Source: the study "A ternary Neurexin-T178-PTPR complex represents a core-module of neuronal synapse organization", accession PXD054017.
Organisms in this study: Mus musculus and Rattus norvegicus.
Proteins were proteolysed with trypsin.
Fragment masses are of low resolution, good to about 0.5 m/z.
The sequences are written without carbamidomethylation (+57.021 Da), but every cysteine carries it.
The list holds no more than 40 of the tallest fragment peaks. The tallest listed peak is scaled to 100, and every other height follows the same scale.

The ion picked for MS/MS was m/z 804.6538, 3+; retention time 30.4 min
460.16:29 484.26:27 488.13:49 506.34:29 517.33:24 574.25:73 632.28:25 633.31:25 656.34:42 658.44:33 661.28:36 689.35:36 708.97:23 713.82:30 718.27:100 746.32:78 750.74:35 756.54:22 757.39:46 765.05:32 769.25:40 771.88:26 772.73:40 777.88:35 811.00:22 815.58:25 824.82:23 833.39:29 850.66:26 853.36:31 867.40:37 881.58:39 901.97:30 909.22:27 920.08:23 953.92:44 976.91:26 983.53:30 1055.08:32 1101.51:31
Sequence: no reliable match